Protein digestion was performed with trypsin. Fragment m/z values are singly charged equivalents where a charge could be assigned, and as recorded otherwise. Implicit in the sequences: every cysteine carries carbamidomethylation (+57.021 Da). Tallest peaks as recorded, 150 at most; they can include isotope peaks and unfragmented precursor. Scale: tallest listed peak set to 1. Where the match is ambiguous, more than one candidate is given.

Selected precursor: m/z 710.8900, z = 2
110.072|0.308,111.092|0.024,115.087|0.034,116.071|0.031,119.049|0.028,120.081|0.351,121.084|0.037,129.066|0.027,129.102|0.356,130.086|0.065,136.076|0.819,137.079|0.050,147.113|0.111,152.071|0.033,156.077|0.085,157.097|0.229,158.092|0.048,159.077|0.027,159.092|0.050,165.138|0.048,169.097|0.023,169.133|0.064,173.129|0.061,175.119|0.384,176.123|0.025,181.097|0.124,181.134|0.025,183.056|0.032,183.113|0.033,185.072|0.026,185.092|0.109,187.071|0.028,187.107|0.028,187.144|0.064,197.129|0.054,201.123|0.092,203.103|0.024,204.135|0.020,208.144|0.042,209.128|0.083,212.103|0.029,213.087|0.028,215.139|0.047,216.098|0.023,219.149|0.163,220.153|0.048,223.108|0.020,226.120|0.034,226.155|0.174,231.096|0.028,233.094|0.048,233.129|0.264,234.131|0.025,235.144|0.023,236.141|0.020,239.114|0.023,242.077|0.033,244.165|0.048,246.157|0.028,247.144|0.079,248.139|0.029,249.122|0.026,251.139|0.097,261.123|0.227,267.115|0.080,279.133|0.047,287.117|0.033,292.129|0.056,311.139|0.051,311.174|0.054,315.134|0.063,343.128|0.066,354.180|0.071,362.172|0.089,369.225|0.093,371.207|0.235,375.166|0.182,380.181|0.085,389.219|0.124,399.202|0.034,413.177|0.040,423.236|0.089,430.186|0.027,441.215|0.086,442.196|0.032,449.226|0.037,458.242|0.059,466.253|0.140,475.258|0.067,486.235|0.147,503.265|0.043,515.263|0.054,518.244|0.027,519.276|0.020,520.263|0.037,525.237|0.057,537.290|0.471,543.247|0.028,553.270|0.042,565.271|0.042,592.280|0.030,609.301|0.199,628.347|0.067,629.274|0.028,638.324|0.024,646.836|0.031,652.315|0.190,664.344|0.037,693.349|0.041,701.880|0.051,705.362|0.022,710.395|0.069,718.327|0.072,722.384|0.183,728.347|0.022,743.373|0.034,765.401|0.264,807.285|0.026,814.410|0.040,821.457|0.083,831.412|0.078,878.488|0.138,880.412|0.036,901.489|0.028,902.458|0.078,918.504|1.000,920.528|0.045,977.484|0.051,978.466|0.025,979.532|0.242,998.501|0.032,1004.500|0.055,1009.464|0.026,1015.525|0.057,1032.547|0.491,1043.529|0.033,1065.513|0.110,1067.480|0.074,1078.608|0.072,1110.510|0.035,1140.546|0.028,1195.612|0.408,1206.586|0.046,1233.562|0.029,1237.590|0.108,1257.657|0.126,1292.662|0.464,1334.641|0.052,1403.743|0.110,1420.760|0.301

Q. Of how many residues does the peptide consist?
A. Number of residues: 12.

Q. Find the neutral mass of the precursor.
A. From (m/z − 1.00728) × 2 we get 1419.765 Da.

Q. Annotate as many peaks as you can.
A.
mz,ion
175.119,y1
423.236,y3
609.301,y5
722.384,y6
821.457,y7
918.504,y8
1032.547,y9
1195.612,y10
1292.662,y11
646.836,y11^2+
226.155,b2
389.219,b3
503.265,b4
158.092,y1-17
592.280,y5-17
705.362,y6-17
1015.525,y9-17
638.324,y11-17^2+
208.144,b2-18
209.128,b2-17
371.207,b3-18
486.235,b4-17
701.880,precursor-18^2+
1420.760,precursor
159.077,int. GE-28
169.133,int. PV-28
187.071,int. GE
197.129,int. PV
203.103,int. ET-28
212.103,int. NP
213.087,int. ET-18
231.096,int. ET
233.129,int. PY-28
249.122,int. TF
261.123,int. PY
311.174,int. NPV
375.166,int. PYN
120.081,immonium F
136.076,immonium Y
121.084,immonium F iso1
137.079,immonium Y iso1
176.123,y1 iso1
234.131,int. PY-28 iso1

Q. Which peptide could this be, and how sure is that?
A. KPYNPVLGETFR
Confidence in the match: 90%

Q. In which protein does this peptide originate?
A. Oxysterol-binding protein (LOC118280987, A0A9R0F2M0, Spodoptera frugiperda), residues 451 to 462 (not unique: other genes encoding it, 1).

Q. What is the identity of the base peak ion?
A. The peak at m/z 918.504 is assigned to y8, which represents the last 8 residues (PVLGETFR), charge 1+.

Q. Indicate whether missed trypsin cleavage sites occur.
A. It has none.

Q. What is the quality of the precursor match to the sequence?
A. The m/z calculates to 710.8828, so the error is +10.1 ppm.